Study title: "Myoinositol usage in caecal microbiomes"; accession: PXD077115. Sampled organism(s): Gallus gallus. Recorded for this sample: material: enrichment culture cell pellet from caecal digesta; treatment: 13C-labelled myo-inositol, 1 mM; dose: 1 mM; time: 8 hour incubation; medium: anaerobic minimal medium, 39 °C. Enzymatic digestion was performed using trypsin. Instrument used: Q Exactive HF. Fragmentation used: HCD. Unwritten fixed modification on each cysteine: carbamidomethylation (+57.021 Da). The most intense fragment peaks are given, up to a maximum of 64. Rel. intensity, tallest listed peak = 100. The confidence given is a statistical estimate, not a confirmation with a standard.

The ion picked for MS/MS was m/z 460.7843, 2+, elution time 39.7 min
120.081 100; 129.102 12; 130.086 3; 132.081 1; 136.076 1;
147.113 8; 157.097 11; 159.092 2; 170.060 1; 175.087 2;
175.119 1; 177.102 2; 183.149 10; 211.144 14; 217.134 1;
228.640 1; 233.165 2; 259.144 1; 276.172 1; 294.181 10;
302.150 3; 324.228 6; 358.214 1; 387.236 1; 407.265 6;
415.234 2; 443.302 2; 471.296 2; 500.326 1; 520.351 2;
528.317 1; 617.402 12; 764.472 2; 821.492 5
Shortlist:
  VGFPIIFK 0.99
Modified residues: none; Monoisotopic mass: 919.5531 Da; Cleavages seen: 7 of 7; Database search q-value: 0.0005; Protein's organism: Gallus gallus; Neutral mass: 919.554 Da; Residues the ladder does not order: none
Peak annotations:
120.08 imm. F
129.10 a2
130.09 y1-17
147.11 y1
157.10 b2
183.15 internal PI-28
211.14 internal PI
276.17 a3
294.18 y2
302.15 internal GFP
324.23 internal PII
358.21 internal FPI
407.27 y3
415.23 internal GFPI
471.30 internal FPII
520.35 y4
617.40 y5
764.47 y6
821.49 y7